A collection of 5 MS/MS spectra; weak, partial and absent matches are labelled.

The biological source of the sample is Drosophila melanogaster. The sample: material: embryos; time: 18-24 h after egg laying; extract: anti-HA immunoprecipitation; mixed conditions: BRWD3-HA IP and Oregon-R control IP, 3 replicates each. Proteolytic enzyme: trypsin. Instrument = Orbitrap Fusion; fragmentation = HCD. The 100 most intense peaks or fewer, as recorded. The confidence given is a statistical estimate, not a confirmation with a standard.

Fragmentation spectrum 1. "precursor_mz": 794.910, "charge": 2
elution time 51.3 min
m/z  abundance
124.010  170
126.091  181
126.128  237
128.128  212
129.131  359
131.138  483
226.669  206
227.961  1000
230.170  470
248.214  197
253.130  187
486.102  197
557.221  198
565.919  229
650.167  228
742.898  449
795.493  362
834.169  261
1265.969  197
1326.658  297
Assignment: none found
Neutral mass: 1587.805 Da

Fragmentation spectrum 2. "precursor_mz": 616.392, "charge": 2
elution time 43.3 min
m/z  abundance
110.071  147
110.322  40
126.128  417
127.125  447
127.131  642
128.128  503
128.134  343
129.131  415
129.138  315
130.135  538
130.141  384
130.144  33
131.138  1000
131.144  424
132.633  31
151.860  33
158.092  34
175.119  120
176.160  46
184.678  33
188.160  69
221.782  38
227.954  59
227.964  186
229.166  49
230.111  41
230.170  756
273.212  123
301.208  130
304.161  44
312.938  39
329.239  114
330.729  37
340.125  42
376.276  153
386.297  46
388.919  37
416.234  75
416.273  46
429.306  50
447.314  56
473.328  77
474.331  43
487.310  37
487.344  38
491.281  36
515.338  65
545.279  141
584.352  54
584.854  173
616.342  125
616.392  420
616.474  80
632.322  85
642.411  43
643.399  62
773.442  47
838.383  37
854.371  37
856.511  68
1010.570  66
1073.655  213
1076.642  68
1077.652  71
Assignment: unassigned
Neutral mass: 1230.769 Da

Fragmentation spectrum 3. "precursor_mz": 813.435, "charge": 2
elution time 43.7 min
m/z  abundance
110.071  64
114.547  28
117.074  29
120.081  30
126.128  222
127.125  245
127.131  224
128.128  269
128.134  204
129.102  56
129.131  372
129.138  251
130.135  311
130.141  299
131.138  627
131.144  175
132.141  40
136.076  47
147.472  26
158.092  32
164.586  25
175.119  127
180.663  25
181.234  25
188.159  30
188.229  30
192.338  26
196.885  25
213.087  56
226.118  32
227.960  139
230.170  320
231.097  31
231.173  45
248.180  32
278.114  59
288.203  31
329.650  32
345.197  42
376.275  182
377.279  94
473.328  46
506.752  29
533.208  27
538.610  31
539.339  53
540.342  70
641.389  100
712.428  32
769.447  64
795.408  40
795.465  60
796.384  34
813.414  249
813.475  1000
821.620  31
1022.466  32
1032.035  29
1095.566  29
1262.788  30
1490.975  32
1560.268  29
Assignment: no reliable match
Neutral mass: 1624.855 Da

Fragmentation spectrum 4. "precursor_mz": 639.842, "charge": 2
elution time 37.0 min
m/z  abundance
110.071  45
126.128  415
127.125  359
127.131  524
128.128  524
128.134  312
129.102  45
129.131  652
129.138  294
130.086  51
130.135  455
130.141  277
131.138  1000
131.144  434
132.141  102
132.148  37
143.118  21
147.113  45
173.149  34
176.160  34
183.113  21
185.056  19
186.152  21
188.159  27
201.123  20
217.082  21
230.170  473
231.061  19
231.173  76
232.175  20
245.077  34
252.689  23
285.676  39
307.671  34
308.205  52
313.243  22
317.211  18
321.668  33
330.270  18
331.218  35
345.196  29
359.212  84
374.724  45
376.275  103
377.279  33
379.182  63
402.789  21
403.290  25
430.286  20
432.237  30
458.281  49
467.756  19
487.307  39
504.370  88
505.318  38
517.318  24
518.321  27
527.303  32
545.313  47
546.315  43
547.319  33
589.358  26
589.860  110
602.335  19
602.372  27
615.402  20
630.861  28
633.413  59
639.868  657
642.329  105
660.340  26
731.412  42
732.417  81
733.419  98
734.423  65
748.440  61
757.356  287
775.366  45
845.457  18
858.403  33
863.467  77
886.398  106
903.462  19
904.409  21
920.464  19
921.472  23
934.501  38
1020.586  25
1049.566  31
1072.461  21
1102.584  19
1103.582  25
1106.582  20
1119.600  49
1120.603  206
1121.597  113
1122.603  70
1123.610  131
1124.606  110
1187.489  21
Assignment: no reliable match
Neutral mass: 1277.669 Da

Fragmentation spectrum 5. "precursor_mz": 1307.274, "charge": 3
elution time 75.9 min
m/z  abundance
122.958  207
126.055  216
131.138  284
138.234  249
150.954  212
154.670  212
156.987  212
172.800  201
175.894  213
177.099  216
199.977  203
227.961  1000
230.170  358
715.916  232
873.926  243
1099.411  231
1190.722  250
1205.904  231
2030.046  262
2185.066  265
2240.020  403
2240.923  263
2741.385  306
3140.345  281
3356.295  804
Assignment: not identified
Neutral mass: 3918.800 Da